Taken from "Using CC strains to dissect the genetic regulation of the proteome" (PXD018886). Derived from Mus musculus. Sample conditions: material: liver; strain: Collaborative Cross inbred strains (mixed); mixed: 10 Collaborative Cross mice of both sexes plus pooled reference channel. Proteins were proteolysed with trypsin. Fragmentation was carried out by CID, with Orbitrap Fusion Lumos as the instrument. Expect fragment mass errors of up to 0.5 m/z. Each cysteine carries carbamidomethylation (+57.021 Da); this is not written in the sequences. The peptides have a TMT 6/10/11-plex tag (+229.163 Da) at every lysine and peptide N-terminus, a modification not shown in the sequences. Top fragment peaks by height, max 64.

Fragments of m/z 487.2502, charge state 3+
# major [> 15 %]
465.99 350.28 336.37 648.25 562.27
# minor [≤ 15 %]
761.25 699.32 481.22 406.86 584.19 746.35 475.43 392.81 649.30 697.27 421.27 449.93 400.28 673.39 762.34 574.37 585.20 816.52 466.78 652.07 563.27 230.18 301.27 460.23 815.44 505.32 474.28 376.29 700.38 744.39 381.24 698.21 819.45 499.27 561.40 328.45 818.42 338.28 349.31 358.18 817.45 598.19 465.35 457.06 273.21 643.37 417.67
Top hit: QFGHIYM[Oxidation]YR, 99%
Mass error: +0.5 ppm
Explained intensity: 41%
Bond coverage: 4 of 8
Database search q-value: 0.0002
Neutral mass: 1458.729 Da
Fragment ions: y4 (648.25), y5 (761.25), y6^2+ (449.93), b2 (505.32), b3 (562.27), b4 (699.32), b4^2+ (350.28), b5^2+ (406.86), p-H2O^3+ (481.22), b3 isotope (563.27), y4 isotope (649.30), b4 isotope (700.38), y5 isotope (762.34)